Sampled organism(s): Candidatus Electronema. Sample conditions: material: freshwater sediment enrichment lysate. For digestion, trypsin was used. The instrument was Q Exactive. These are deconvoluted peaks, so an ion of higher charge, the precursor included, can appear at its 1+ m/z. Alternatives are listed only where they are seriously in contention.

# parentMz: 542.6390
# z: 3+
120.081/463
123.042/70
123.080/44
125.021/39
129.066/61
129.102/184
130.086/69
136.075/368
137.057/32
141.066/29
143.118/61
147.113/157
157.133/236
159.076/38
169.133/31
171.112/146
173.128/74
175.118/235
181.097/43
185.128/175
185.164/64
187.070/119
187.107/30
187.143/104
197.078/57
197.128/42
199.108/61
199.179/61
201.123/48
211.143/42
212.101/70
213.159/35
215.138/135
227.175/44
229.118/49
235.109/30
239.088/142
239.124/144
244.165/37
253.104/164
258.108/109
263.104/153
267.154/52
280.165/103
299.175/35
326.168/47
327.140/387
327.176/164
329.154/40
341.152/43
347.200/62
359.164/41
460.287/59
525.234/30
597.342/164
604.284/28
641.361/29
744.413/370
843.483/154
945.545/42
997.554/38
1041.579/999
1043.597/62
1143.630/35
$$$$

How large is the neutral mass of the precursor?
With 1.00728 as the proton mass, (m/z − 1.00728) × 3 = 1624.895 Da.

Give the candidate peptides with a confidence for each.
IAGELTPTVFHITAR
Confidence: very high, 99%

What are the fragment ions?
120.081 is immonium F; 129.066 is internal AG; 157.133 is a2+; 159.076 is internal GE-CO; 171.112 is internal TP-CO; 173.128 is internal TV-CO; 175.118 is y1+; 181.097 is internal TP-H2O; 185.128 is b2+; 187.070 is internal GE; 187.143 is internal LT-CO; 197.128 is internal LT-H2O; 199.108 is internal TP; 201.123 is internal TV; 215.138 is internal LT; 258.108 is internal AGE; 299.175 is y5++; 347.200 is y3+; 460.287 is y4+; 597.342 is y5+; 744.413 is y6+; 843.483 is y7+; 1041.579 is y9+

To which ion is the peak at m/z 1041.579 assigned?
m/z 1041.579 corresponds to y9+, i.e. the last 9 residues (PTVFHITAR), charge 1+.

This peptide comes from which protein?
Pyruvate:ferredoxin oxidoreductase (CDV28_1533, A0A521FYK7), residues 100 to 114.